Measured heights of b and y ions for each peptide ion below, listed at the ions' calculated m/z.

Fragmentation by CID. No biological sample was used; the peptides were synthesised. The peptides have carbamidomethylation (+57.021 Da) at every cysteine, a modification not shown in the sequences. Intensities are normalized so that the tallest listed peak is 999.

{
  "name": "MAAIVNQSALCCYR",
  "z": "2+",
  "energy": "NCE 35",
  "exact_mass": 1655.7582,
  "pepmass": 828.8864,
  "ions": [[274.122, 154, "b3"], [338.182, 73, "y2"], [387.206, 179, "b4"], [486.274, 181, "b5"], [498.213, 413, "y3"], [529.231, 9, "y8^2"], [586.253, 57, "y9^2"], [600.317, 104, "b6"], [635.787, 49, "y10^2"], [658.244, 925, "y4"], [692.329, 97, "y11^2"], [727.848, 399, "y12^2"], [728.376, 399, "b7"], [763.366, 69, "y13^2"], [771.328, 588, "y5"], [815.408, 112, "b8"], [842.365, 383, "y6"], [886.445, 214, "b9"], [929.397, 697, "y7"], [999.529, 350, "b10"], [1057.455, 354, "y8"], [1159.560, 147, "b11"], [1171.498, 999, "y9"], [1270.567, 767, "y10"], [1319.590, 45, "b12"], [1383.651, 72, "y11"], [1454.688, 10, "y12"], [1482.654, 119, "b13"]]
}

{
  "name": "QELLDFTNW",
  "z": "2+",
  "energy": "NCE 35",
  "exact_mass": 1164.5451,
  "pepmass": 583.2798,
  "ions": [[205.097, 737, "y1"], [258.108, 38, "b2"], [319.140, 496, "y2"], [371.193, 105, "b3"], [420.188, 793, "y3"], [484.277, 400, "b4"], [567.256, 843, "y4"], [599.304, 343, "b5"], [682.283, 404, "y5"], [746.372, 885, "b6"], [795.367, 47, "y6"], [847.420, 340, "b7"], [961.463, 999, "b8"], [1037.494, 67, "y8"]]
}

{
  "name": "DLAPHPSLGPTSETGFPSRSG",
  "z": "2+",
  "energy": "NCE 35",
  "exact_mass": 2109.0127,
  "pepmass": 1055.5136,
  "ions": [[300.155, 1, "b3"], [319.172, 2, "y3"], [397.208, 13, "b4"], [406.204, 5, "y4"], [493.259, 2, "b10^2"], [503.257, 147, "y5"], [534.267, 126, "b5"], [563.262, 2, "y11^2"], [587.299, 1, "b12^2"], [631.320, 15, "b6"], [640.299, 15, "y13^2"], [650.326, 28, "y6"], [696.841, 9, "y14^2"], [702.344, 5, "b14^2"], [707.347, 58, "y7"], [718.352, 30, "b7"], [740.357, 14, "y15^2"], [788.884, 312, "y16^2"], [804.389, 17, "b16^2"], [808.395, 126, "y8"], [831.436, 86, "b8"], [857.413, 117, "y17^2"], [888.457, 54, "b9"], [905.940, 869, "y18^2"], [937.437, 33, "y9"], [941.458, 178, "y19^2"], [974.482, 46, "b19^2"], [985.510, 10, "b10"], [998.000, 767, "y20^2"], [1017.998, 58, "b20^2"], [1024.469, 61, "y10"], [1086.558, 11, "b11"], [1125.517, 11, "y11"], [1173.590, 5, "b12"], [1222.570, 174, "y12"], [1279.591, 348, "y13"], [1302.632, 58, "b13"], [1392.675, 89, "y14"], [1403.680, 22, "b14"], [1460.702, 16, "b15"], [1479.707, 79, "y15"], [1576.760, 999, "y16"], [1607.770, 116, "b16"], [1704.823, 4, "b17"], [1713.819, 33, "y17"], [1791.855, 2, "b18"], [1810.872, 35, "y18"], [1881.909, 1, "y19"]]
}

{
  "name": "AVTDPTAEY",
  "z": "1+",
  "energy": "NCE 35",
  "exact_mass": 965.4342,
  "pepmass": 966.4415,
  "ions": [[272.160, 1, "b3"], [311.124, 1, "y2"], [382.161, 5, "y3"], [387.187, 8, "b4"], [483.209, 3, "y4"], [484.240, 6, "b5"], [580.261, 398, "y5"], [585.288, 63, "b6"], [656.325, 376, "b7"], [695.288, 103, "y6"], [785.368, 999, "b8"], [796.336, 92, "y7"], [895.404, 2, "y8"]]
}